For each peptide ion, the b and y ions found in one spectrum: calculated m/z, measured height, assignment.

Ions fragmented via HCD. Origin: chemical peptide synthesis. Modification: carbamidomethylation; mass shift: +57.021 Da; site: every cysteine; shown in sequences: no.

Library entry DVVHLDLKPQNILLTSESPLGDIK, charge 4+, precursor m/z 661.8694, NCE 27
'642.382' '999' y6,
'729.414' '747' y7,
'743.425' '681' b13²⁺,
'799.967' '461' b14²⁺,
'686.883' '392' b12²⁺,
'321.695' '331' y6²⁺,
'260.197' '276' y2,
'945.489' '210' y9,
'858.457' '208' y8,
'365.211' '192' y7²⁺,
'850.491' '188' b15²⁺,
'792.425' '181' b7,
'630.341' '159' b11²⁺,
'432.245' '142' y4,
'1046.536' '119' y10,
'545.329' '113' y5,
'567.330' '107' b15³⁺,
'679.341' '105' b6,
'894.007' '75' b16²⁺,
'564.314' '74' b5,
'958.528' '74' b17²⁺,
'451.230' '73' b4,
'920.520' '69' b8,
'668.365' '65' b18³⁺,
'458.258' '51' b12³⁺,
'1002.044' '51' b18²⁺,
'147.113' '51' y1,
'533.647' '50' b14³⁺,
'523.772' '38' y10²⁺,
'1159.620' '35' y11,
'495.952' '33' b13³⁺,
'215.103' '30' b2,
'473.248' '30' y9²⁺,
'833.455' '21' b23³⁺,
'226.119' '21' b4²⁺,
'862.975' '14' y16²⁺,
'618.351' '14' y17³⁺,
'738.411' '13' b20³⁺,
'314.171' '12' b3,
'693.398' '11' y13²⁺,
'375.224' '10' y3,
'750.419' '10' y14²⁺

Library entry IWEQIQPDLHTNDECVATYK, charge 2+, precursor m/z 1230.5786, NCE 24
'1662.743' '999' y14,
'557.272' '747' b4,
'798.414' '709' b6,
'670.356' '700' b5,
'1080.997' '476' y18²⁺,
'482.261' '474' y4,
'1200.520' '471' y10,
'1337.579' '354' y11,
'1790.801' '331' y15,
'411.224' '300' y3,
'300.171' '272' b2,
'1590.755' '265' b13,
'1450.663' '258' y12,
'1016.476' '231' y17²⁺

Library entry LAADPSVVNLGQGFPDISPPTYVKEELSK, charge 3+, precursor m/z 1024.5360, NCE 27
'645.851' '999' y11²⁺,
'1351.208' '864' y25²⁺,
'185.128' '700' b2,
'851.949' '618' y15²⁺,
'371.193' '579' b4,
'1290.694' '528' y11,
'1209.631' '431' y22²⁺,
'1046.533' '354' y19²⁺,
'1160.097' '340' y21²⁺,
'1377.726' '273' y12,
'654.346' '261' b7,
'689.367' '259' y12²⁺,
'1702.890' '246' y15,
'256.166' '189' b3,
'753.414' '173' b8,
'953.993' '169' y17²⁺,
'1103.076' '148' y20²⁺,
'1444.240' '142' y27²⁺,
'980.541' '135' b10,
'1369.711' '131' b14,
'1408.721' '113' y26²⁺,
'1193.641' '110' y10,
'745.909' '96' y13²⁺,
'733.409' '92' y6,
'1222.643' '86' b13,
'1302.681' '86' y24²⁺,
'867.457' '85' b9,
'925.483' '79' y16²⁺,
'1490.810' '68' y13,
'234.145' '64' y2,
'555.277' '62' b6,
'1259.165' '62' y23²⁺,
'597.324' '49' y10²⁺,
'468.245' '47' b5,
'476.271' '46' y4,
'605.314' '45' y5,
'1165.621' '45' b12,
'347.229' '44' y3,
'1037.563' '42' b11,
'1018.023' '41' y18²⁺,
'832.477' '37' y7,
'147.113' '36' y1,
'995.541' '35' y8,
'1479.758' '33' y28²⁺,
'1096.589' '30' y9,
'1906.980' '29' y17,
'803.422' '28' y14²⁺,
'1605.837' '18' y14,
'1781.907' '15' b18,
'1581.791' '13' b16,
'1849.958' '11' y16

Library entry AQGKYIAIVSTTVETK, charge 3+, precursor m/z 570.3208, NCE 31
'732.404' '999' b7,
'765.399' '965' y7,
'147.113' '642' y1,
'845.488' '519' b8,
'864.467' '493' y8,
'678.367' '332' y6,
'577.319' '286' y5,
'248.160' '193' y2,
'476.271' '175' y4,
'781.925' '152' b15²⁺,
'377.203' '83' y3,
'977.551' '81' y9,
'731.401' '72' b14²⁺,
'548.283' '54' b5

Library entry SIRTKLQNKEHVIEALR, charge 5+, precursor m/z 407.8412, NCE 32
'445.921' '999' b11³⁺,
'488.283' '697' y4,
'446.249' '617' y11³⁺,
'359.240' '550' y3,
'478.944' '468' b12³⁺,
'175.119' '462' y1,
'288.203' '380' y2,
'601.367' '157' y5,
'668.378' '150' b11²⁺,
'668.870' '95' y11²⁺,
'471.280' '83' b8²⁺,
'586.367' '80' b5,
'350.229' '75' b6²⁺,
'516.639' '53' b13³⁺,
'458.272' '44' b4,
'717.912' '42' b12²⁺,
'357.221' '40' b9³⁺,
'357.224' '40' b3,
'414.259' '29' b7²⁺,
'201.123' '28' b2,
'700.435' '26' y6,
'560.325' '24' y14³⁺,
'535.327' '20' b9²⁺,
'419.251' '19' y7²⁺,
'301.187' '19' y5²⁺,
'559.653' '19' b14³⁺,
'699.451' '18' b6,
'483.944' '18' y12³⁺,
'599.849' '16' b10²⁺,
'547.819' '15' y9²⁺,
'293.687' '13' b5²⁺,
'180.124' '12' y3²⁺,
'725.412' '9' y12²⁺,
'604.841' '9' y10²⁺,
'144.605' '8' y2²⁺,
'941.553' '7' b8,
'827.510' '7' b7,
'837.494' '6' y7,
'1069.648' '6' b9,
'179.116' '5' b3²⁺,
'966.537' '5' y8,
'526.642' '4' y13³⁺,
'1198.690' '4' b10,
'365.549' '3' y9³⁺

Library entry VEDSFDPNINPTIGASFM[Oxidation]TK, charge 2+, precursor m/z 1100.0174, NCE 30
'1068.539' '999' y10,
'757.355' '710' y7,
'1182.582' '495' y11,
'1506.762' '427' y14,
'629.296' '246' y5,
'229.118' '240' b2,
'344.145' '215' b3,
'693.273' '212' b6,
'1017.452' '157' b9,
'870.439' '146' y8,
'431.177' '139' b4,
'395.196' '128' y3,
'542.264' '124' y4,
'753.885' '122' y14²⁺,
'1621.789' '122' y15,
'904.368' '113' b8,
'1295.666' '105' y12,
'1131.495' '99' b10,
'700.333' '95' y6,
'578.246' '73' b5,
'248.160' '67' y2,
'971.487' '64' y9,
'147.113' '24' y1

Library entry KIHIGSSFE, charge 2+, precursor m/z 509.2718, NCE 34
'148.060' '999' y1,
'295.129' '322' y2,
'723.415' '223' b7,
'870.483' '130' b8,
'379.245' '115' b3,
'492.329' '110' b4,
'362.211' '96' b7²⁺,
'435.745' '68' b8²⁺,
'636.383' '65' b6,
'776.357' '55' y7,
'242.186' '46' b2,
'549.351' '37' b5,
'639.298' '33' y6,
'382.161' '31' y3,
'318.695' '25' b6²⁺,
'526.214' '23' y5,
'275.179' '18' b5²⁺

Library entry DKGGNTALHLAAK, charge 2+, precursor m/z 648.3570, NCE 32
'1052.585' '999' y11,
'147.113' '500' y1,
'590.844' '499' y12²⁺,
'447.725' '494' b9²⁺,
'402.271' '402' y4,
'244.129' '399' b2,
'289.187' '390' y3,
'218.150' '367' y2,
'539.330' '361' y5,
'1078.564' '288' b11,
'1007.527' '264' b10,
'539.786' '225' b11²⁺,
'504.267' '189' b10²⁺,
'995.563' '177' y10,
'723.451' '175' y7,
'824.499' '160' y8

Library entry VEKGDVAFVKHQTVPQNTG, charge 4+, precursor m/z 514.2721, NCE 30
'769.920' '999' b14²⁺,
'229.118' '835' b2,
'177.087' '512' y2,
'588.653' '507' b16³⁺,
'720.386' '416' b13²⁺,
'628.330' '380' b6,
'699.367' '365' b7,
'529.262' '296' b5,
'513.616' '287' b14³⁺,
'480.593' '285' b13³⁺,
'446.910' '257' b12³⁺,
'626.667' '256' b17³⁺,
'509.276' '159' y14³⁺,
'545.967' '141' b15³⁺,
'615.310' '138' y6,
'350.187' '122' b7²⁺,
'846.436' '119' b8,
'882.476' '113' b16²⁺,
'605.833' '110' b11²⁺,
'945.504' '106' b9,
'314.669' '87' b6²⁺,
'537.303' '86' b10²⁺,
'265.134' '84' b5²⁺,
'476.253' '80' y13³⁺

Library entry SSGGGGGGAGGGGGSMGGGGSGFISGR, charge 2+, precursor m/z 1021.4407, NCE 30
'951.464' '999' y11,
'1454.644' '947' y18,
'319.172' '919' y3,
'1397.623' '446' y17,
'1082.505' '411' y12,
'1283.580' '398' y15,
'894.443' '379' y10,
'232.140' '364' y2,
'1340.601' '362' y16,
'837.421' '330' y9,
'432.257' '321' y4,
'1169.537' '302' y13,
'1226.558' '273' y14,
'175.119' '265' y1,
'636.346' '249' y6,
'1525.681' '218' y19,
'780.400' '194' y8,
'1582.703' '184' y20,
'723.378' '163' y7,
'579.325' '140' y5,
'588.237' '109' b9,
'791.855' '104' y20²⁺,
'1639.724' '96' y21,
'934.409' '86' y25²⁺,
'848.876' '82' y22²⁺,
'1696.746' '72' y22,
'816.323' '69' b13,
'702.280' '67' b11,
'645.259' '61' b10,
'759.302' '60' b12,
'905.898' '54' y24²⁺

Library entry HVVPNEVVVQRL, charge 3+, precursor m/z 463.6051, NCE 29
'614.398' '999' y5,
'515.330' '621' y4,
'676.341' '614' b6,
'336.203' '450' b3,
'132.102' '257' y1,
'547.299' '231' b5,
'416.262' '229' y3,
'775.410' '147' b7,
'713.467' '145' y6,
'338.674' '144' b6²⁺,
'237.135' '90' b2,
'388.208' '37' b7²⁺,
'307.703' '36' y5²⁺,
'274.153' '31' b5²⁺,
'874.478' '28' b8,
'288.203' '28' y2,
'258.169' '26' y4²⁺,
'842.509' '25' y7

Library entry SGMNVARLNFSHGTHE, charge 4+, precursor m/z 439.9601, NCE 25
'494.580' '999' y13³⁺,
'741.366' '981' y13²⁺,
'557.267' '920' y15³⁺,
'538.260' '838' y14³⁺,
'634.810' '683' y11²⁺,
'684.344' '455' y12²⁺,
'145.061' '331' b2,
'443.188' '259' y4,
'580.247' '255' y5,
'456.565' '239' y12³⁺,
'423.543' '226' y11³⁺,
'148.060' '192' y1,
'667.279' '143' y6,
'290.627' '139' y5²⁺,
'285.119' '118' y2,
'599.292' '93' y10²⁺,
'334.143' '71' y6²⁺,
'537.260' '53' b15³⁺,
'386.167' '45' y3,
'814.348' '45' y7,
'407.678' '41' y7²⁺,
'390.144' '29' b4,
'1090.546' '29' b10,
'276.101' '27' b3,
'545.777' '19' b10²⁺,
'464.699' '18' y8²⁺,
'928.391' '16' y8,
'521.241' '15' y9²⁺,
'716.351' '14' b7,
'736.857' '14' b14²⁺,
'943.478' '14' b9,
'399.863' '13' y10³⁺

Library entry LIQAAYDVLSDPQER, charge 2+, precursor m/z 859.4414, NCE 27
'529.273' '999' y4,
'1221.575' '743' y10,
'844.416' '626' y7,
'731.332' '614' y6,
'1058.511' '543' y9,
'1292.612' '408' y11,
'355.234' '375' b3,
'1363.649' '374' y12,
'943.484' '295' y8,
'497.308' '283' b5,
'644.300' '276' y5,
'426.271' '250' b4,
'874.467' '170' b8,
'746.357' '157' y13²⁺,
'227.175' '148' b2,
'775.398' '101' b7,
'1491.707' '99' y13,
'660.372' '95' b6,
'987.551' '66' b9,
'175.119' '48' y1,
'304.162' '30' y2,
'1074.583' '20' b10,
'1189.610' '16' b11,
'432.220' '12' y3,
'802.899' '11' y14²⁺,
'611.291' '7' y10²⁺